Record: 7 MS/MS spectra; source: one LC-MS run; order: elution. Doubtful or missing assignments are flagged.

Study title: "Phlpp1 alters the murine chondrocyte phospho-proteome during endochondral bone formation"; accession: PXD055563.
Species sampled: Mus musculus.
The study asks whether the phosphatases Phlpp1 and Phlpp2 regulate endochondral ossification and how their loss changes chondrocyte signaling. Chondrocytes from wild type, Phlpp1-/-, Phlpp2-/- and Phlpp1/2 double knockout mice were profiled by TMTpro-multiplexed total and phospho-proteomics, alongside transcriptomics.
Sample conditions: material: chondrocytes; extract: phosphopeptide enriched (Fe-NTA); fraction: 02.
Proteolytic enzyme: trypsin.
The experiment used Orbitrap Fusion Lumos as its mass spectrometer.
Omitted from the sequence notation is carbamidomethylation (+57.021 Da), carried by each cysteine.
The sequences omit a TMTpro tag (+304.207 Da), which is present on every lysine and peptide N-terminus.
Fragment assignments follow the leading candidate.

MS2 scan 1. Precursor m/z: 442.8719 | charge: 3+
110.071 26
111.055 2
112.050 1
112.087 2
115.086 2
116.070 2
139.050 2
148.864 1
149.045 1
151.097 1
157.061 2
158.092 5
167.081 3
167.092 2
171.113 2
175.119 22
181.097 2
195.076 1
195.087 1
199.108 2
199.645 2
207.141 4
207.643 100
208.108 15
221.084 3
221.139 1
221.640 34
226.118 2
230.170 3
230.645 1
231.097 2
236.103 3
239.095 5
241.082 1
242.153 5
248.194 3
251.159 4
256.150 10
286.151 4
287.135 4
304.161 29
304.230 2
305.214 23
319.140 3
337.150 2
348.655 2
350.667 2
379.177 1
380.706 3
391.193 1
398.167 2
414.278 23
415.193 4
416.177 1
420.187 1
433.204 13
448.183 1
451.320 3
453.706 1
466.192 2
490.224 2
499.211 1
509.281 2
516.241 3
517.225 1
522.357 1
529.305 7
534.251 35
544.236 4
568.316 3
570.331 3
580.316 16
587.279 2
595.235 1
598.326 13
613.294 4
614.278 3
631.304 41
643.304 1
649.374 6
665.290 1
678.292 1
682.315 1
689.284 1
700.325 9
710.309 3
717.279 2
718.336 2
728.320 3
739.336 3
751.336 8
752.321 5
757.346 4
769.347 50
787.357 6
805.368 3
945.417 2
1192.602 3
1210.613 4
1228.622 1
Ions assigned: y1 175.119 | y2 304.161 | y3 433.204 | y4 534.251 | y5 631.304 | b1 2+ 221.640 | b2 529.305 | b3 2+ 348.655 | y1-NH3 158.092 | y2-H2O 286.151 | y2-NH3 287.135 | y3-H2O 415.193 | y3-NH3 416.177 | y4-H2O 516.241 | y4-NH3 517.225 | y5-H2O 613.294 | y5-NH3 614.278 | y6-H3PO4 700.325 | y6-H3PO4 2+ 350.667 | y7-H3PO4 787.357 | b2-H2O 2+ 256.150 | b3-H3PO4 598.326 | b3-H2O 678.292 | a1 414.278 | PT-CO internal 171.113 | PT-H2O internal 181.097 | PT internal 199.108 | TE internal 231.097 | H immonium 110.071 | R-NH3 immonium 112.087 | whole tag 305.214
Candidate peptides: {"HSS[+79.9663]PTEER": 0.90, "HS[+79.9663]SPTEER": 0.10}
The doubt is over which residue is modified.
Explained intensity: 49%

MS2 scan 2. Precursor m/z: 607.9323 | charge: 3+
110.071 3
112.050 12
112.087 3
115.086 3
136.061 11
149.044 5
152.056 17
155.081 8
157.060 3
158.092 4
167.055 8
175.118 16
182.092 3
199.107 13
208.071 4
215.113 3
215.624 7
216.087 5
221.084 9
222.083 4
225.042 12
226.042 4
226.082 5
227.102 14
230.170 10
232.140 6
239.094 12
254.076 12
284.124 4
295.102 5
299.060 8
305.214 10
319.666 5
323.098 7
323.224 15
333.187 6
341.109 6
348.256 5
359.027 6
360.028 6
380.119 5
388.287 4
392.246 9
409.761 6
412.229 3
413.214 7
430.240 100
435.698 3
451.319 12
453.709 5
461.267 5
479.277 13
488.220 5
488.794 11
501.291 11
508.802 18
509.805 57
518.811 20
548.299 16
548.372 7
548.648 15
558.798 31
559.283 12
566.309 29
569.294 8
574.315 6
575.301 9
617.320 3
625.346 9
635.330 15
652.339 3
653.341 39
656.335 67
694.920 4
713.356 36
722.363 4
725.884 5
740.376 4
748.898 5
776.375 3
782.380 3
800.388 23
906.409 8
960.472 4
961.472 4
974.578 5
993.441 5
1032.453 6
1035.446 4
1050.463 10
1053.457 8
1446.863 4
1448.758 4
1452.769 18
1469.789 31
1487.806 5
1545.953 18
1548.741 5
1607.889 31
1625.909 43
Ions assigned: y1 175.118 | y2 232.140 | y3 333.187 | y4 430.240 | y4 2+ 215.624 | y5 559.283 | y6 656.335 | y7 713.356 | y8 800.388 | b1 392.246 | b2 479.277 | b3 566.309 | b4 653.341 | b5 740.376 | y1-NH3 158.092 | y2-NH3 215.113 | y4-H2O 412.229 | y4-NH3 413.214 | y6-H2O 2+ 319.666 | y8-H2O 782.380 | b2-H2O 461.267 | b3-H2O 548.299 | b4-H2O 635.330 | b5-H2O 722.363 | a4 625.346 | GPE internal 284.124 | R-NH3 immonium 112.087 | whole tag 305.214
Candidate peptides: {"SSSSSS[+79.9663]DSGPEPTGR": 0.95}
Explained intensity: 39% | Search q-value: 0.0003

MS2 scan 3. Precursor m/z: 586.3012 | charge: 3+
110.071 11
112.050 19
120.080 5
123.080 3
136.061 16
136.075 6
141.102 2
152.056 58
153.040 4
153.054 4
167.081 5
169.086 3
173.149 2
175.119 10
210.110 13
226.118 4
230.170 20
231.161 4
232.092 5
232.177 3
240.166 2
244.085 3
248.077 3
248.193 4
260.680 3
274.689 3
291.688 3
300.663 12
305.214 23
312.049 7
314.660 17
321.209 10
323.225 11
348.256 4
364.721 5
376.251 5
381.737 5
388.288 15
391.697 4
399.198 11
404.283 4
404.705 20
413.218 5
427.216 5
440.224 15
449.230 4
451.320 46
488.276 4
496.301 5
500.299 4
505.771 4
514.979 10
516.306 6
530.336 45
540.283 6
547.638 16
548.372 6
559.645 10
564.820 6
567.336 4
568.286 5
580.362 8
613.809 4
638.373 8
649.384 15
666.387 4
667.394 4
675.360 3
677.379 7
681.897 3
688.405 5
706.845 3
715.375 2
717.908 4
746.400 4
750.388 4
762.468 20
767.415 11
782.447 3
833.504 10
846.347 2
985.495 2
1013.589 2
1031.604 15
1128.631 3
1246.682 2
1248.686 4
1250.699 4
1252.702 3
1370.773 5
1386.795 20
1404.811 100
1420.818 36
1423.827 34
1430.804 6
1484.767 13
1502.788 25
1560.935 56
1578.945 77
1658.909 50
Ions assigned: y1 451.320 | y2 580.362 | b1 2+ 231.161 | b2 2+ 314.660 | b5 2+ 449.230 | b6 2+ 505.771 | y3-H3PO4 649.384 | y4-H3PO4 762.468 | y4-H3PO4 2+ 381.737 | y5-H3PO4 833.504 | y7-H3PO4 1031.604 | y7-H3PO4 2+ 516.306 | b2-H3PO4 530.336 | b4-H3PO4 2+ 364.721 | b4-H2O 2+ 404.705 | b5-H2O 2+ 440.224 | b7-H3PO4 2+ 540.283 | whole tag 305.214
Candidate peptides: {"RS[+79.9663]PTALS[+79.9663]EK": 0.90, "RS[+79.9663]PT[+79.9663]ALSEK": 0.05}
The doubt is over which residue is modified.
Explained intensity: 23% | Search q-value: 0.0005

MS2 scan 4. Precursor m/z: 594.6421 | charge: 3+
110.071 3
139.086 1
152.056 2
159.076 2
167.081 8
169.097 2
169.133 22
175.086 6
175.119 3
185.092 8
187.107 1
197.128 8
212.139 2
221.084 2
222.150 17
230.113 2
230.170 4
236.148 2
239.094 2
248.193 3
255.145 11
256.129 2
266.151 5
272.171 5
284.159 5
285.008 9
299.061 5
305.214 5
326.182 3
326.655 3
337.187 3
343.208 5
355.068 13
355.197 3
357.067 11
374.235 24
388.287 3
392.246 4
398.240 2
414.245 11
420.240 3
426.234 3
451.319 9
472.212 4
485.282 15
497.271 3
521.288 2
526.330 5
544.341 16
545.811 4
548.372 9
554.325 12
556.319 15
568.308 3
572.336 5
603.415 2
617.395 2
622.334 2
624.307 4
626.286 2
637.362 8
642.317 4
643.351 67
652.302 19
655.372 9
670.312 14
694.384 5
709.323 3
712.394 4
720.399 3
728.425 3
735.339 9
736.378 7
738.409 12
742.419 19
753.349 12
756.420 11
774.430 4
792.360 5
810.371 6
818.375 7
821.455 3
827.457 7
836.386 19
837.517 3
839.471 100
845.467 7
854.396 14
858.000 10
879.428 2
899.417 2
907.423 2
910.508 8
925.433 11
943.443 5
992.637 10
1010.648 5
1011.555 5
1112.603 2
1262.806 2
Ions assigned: y1 175.119 | y2 272.171 | y3 343.208 | y4 414.245 | y5 485.282 | y6 556.319 | y7 643.351 | y8 742.419 | y9 839.471 | y9 2+ 420.240 | y10 910.508 | y11 1011.555 | y12 1112.603 | b1 472.212 | b3 670.312 | b6 943.443 | y2-NH3 255.145 | y3-NH3 326.182 | y9-H2O 821.455 | b3-H3PO4 572.336 | b3-H2O 652.302 | b4-H2O 753.349 | b5-H3PO4 774.430 | b5-H2O 854.396 | b6-H3PO4 845.467 | b6-H2O 925.433 | a3 642.317 | SA internal 159.076 | AP internal 169.097 | PV-CO internal 169.133 | VS internal 187.107 | PV internal 197.128 | SAA internal 230.113 | PVS-H2O internal 266.151 | PVS internal 284.159 | APVS internal 355.197 | PVSAA internal 426.234 | PVSAAA internal 497.271 | whole tag 305.214
Candidate peptides: {"S[+79.9663]PTTTAPVSAAAAPR": 0.99}
Explained intensity: 54% | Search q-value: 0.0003

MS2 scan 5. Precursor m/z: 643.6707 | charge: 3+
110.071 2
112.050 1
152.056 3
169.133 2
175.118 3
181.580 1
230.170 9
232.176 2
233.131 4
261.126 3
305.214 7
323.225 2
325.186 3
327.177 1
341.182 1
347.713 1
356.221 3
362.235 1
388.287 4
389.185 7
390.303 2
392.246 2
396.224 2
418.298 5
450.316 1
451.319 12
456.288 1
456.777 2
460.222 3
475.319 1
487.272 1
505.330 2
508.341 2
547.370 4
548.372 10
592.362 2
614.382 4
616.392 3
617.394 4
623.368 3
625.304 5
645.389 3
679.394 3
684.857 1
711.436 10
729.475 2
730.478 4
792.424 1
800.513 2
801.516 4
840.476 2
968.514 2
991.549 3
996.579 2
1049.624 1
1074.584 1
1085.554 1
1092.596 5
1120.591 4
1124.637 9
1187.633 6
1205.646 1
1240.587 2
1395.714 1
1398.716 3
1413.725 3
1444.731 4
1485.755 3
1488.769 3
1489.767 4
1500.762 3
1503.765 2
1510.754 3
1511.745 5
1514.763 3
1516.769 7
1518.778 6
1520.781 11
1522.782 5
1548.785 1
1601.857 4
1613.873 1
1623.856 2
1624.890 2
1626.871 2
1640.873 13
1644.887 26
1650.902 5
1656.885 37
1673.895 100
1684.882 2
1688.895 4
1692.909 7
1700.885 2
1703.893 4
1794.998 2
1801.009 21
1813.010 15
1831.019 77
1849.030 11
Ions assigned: y1 451.319 | y2 614.382 | y3 711.436 | y3 2+ 356.221 | y4 840.476 | y5 996.579 | b1 418.298 | b2 505.330 | b3 592.362 | b4 679.394 | y10-H3PO4 1413.725 | b7-H3PO4 991.549 | b8-H3PO4 1120.591 | a1 390.303 | whole tag 305.214
Candidate peptides: {"LSSSSS[+79.9663]REPYK": 0.45, "LSSSS[+79.9663]SREPYK": 0.40, "something unlisted": 0.15}
The doubt is over which residue is modified.

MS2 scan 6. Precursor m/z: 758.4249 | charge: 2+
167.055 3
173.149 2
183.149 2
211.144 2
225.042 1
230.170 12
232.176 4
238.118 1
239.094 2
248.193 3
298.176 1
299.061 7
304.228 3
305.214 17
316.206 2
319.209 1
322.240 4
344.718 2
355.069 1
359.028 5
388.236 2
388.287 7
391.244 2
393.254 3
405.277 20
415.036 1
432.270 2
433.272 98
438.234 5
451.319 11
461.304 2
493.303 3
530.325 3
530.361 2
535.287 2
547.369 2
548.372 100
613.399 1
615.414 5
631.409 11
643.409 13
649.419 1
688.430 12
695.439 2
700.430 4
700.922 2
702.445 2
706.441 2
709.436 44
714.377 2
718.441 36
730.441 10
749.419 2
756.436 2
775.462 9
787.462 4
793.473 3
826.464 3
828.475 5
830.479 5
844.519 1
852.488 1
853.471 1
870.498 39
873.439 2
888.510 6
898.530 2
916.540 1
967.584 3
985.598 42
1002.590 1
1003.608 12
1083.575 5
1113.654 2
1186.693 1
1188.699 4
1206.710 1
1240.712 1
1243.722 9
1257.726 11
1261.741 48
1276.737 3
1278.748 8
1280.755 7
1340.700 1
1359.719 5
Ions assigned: y1 451.319 | y2 548.372 | y5 873.439 | y7 1083.575 | b1 433.272 | b2 530.325 | b3 643.409 | b4 730.441 | b5 787.462 | y2-H2O 530.361 | y3-H3PO4 631.409 | y4-H3PO4 688.430 | y4-H3PO4 2+ 344.718 | y5-H3PO4 775.462 | y5-H3PO4 2+ 388.236 | y7-H3PO4 985.598 | y7-H3PO4 2+ 493.303 | b6-H3PO4 870.498 | a1 405.277 | a3 615.414 | a4 702.445 | parent-H3PO4 2+ 709.436 | parent-H2O 2+ 749.419 | PL-CO internal 183.149 | PL internal 211.144 | PLS internal 298.176 | whole tag 305.214
Candidate peptides: {"QPLSGT[+79.9663]PK": 0.99}
Explained intensity: 63%

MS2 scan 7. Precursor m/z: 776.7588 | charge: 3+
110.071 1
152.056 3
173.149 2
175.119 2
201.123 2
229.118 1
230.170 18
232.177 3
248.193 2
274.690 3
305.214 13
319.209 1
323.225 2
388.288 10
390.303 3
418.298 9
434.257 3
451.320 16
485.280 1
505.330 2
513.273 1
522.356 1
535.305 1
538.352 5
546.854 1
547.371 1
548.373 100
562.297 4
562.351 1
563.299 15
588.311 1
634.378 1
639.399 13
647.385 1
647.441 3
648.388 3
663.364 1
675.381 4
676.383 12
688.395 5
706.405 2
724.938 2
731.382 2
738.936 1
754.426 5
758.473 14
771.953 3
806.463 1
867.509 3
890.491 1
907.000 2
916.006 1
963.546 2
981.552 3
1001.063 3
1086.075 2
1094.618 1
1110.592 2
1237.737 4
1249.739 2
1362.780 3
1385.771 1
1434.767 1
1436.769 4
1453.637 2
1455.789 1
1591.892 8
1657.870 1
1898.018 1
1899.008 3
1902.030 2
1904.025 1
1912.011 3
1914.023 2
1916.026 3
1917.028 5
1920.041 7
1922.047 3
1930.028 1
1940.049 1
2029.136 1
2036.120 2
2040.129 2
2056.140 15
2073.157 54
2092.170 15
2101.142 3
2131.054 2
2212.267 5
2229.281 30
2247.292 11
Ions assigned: y1 451.320 | y2 538.352 | y3 639.399 | y4 754.426 | y5 867.509 | y5 2+ 434.257 | y6 981.552 | y7 1110.592 | y8 2+ 771.953 | b1 418.298 | b2 505.330 | b7 2+ 731.382 | y6-H2O 963.546 | y9-H3PO4 2+ 806.463 | y11-H3PO4 2+ 907.000 | b4-H3PO4 688.395 | b6-H3PO4 1249.739 | b8-H3PO4 2+ 738.936 | b9-H3PO4 1591.892 | b11-H3PO4 2+ 890.491 | a1 390.303 | whole tag 305.214
Candidate peptides: {"LSNS[+79.9663]KENLDTSK": 0.99}
Explained intensity: 20% | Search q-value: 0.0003